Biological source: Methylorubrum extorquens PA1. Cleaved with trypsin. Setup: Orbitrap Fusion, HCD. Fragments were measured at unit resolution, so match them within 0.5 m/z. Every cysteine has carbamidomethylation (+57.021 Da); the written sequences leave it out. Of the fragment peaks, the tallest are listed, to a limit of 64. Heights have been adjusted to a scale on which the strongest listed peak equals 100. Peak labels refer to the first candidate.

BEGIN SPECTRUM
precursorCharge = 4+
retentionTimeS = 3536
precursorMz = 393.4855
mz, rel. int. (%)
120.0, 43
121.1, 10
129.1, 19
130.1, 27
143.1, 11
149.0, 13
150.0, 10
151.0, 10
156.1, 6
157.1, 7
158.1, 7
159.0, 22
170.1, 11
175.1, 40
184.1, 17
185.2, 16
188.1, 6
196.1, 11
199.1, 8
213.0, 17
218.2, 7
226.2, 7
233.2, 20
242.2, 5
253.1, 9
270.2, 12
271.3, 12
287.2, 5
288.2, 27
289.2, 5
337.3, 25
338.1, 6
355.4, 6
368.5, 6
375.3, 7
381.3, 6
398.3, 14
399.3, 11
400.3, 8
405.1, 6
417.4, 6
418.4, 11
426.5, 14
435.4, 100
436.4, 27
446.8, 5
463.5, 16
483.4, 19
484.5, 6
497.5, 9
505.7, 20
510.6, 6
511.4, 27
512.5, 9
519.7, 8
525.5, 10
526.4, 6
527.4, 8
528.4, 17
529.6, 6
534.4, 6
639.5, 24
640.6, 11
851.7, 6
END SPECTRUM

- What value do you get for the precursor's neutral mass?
  It is 1569.913 Da, since (m/z − 1.00728) × 4 gives that value.

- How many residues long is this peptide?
  The peptide has 12 residues.

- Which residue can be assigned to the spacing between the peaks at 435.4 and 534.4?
  The gap comes to 99.0. The residue that fits is valine (V), residue mass 99.1.

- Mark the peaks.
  [(120.0, "imm. F"), (157.1, "y1-H2O"), (159.0, "imm. W"), (175.1, "y1"), (218.2, "y3(2+)"), (242.2, "a2"), (270.2, "b2"), (288.2, "y2"), (381.3, "b3-NH3"), (398.3, "b3"), (418.4, "y6(2+)"), (426.5, "b7(2+)"), (435.4, "y3"), (436.4, "y3 M+1"), (483.4, "a4"), (511.4, "b4"), (512.5, "b4 M+1"), (519.7, "b8(2+)"), (534.4, "y4"), (639.5, "b5"), (640.6, "b5 M+1")]

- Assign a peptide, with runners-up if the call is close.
  IRQIKPDWVFLR
Estimated confidence: almost certain
Runners-up: none close

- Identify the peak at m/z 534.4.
  The peak at m/z 534.4 is assigned to y4, which represents the last 4 residues (VFLR), charge 1+.

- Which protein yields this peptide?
  ABC transporter permease (BK022_09145, A0A1S1P1R1), residues 235 to 246; it is shared, with other genes numbering 1.